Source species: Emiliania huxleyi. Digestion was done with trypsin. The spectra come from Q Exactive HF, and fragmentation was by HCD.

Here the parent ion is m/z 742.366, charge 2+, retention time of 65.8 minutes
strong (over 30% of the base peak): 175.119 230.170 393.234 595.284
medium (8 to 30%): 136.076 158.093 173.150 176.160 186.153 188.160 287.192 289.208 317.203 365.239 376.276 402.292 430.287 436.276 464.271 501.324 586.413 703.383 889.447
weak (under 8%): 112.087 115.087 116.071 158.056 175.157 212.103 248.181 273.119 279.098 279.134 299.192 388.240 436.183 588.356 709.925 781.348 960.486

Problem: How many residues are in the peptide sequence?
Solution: A total of 12 residues.

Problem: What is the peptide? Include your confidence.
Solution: [TMT6plex]-SLASDADAAYDR (near certain, 99%)

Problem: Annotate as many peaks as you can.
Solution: [(175.12, "y(1)"), (595.28, "y(5)"), (781.35, "y(7)"), (317.20, "b(1)"), (430.29, "b(2)"), (501.32, "b(3)"), (588.36, "b(4)"), (703.38, "b(5)"), (889.45, "b(7)"), (960.49, "b(8)"), (158.09, "y(1)-NH3"), (273.12, "y(2)-NH3"), (436.18, "y(3)-NH3"), (289.21, "a(1)"), (402.29, "a(2)"), (279.10, "int YD"), (112.09, "Imm-R-NH3"), (136.08, "Imm-Y"), (230.17, "tag ion")]

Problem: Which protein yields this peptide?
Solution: 3-isopropylmalate dehydratase (EHUX00137_LOCUS14781, A0A7S3S746), residues 273 to 284; the same sequence is also encoded elsewhere (other genes: 3).